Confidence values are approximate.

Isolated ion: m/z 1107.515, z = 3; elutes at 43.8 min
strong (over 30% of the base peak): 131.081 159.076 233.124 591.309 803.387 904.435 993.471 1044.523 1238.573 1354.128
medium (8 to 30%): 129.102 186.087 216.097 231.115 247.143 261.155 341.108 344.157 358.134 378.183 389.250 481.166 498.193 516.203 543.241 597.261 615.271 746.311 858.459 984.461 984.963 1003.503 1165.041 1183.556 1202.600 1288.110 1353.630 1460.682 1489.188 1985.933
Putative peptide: SAGQGDVMVFVEDPEGNKEEAQVTPDSDKNK, 0.99
Calculated monoisotopic mass: 3319.5150 Da
Matched intensity: 82%
Backbone bonds with an ion: 17 of 30
Order not shown by the fragments: S1-A2, G5-D6, V11-D13, P14-K18, A21-Q22, P25-D26, S27-D28, N30-K31
What each peak is:
- 129.102: y1-H2O
- 131.081: y2++
- 159.076: b2
- 186.087: GQ internal
- 216.097: b3
- 231.115: VM internal
- 247.143: VF internal
- 261.155: y2
- 344.157: b4
- 358.134: GQGD internal
- 378.183: MVF internal
- 389.250: y3
- 498.193: b6-H2O
- 516.203: b6
- 543.241: PDSDK internal
- 591.309: y5
- 597.261: b7-H2O
- 615.271: b7
- 746.311: b8
- 803.387: y7
- 904.435: y8
- 984.461: y18-H2O++
- 984.963: y18-NH3++
- 993.471: y18++
- 1003.503: y9
- 1165.041: y21++
- 1202.600: y11
- 1238.573: y22++
- 1288.110: y23++
- 1353.630: y24++
- 1354.128: y24++ isotope
- 1460.682: y13
- 1489.188: y27++
- 1985.933: y18

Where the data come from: The biological material was derived from Homo sapiens. Recorded for this sample: clinical group: histologically normal; time: fetal; material: liver; extract: basic reversed-phase peptide fractionation; method: basic reversed-phase fractionation, LTQ Orbitrap Elite; fraction: 15. Fragmented by HCD.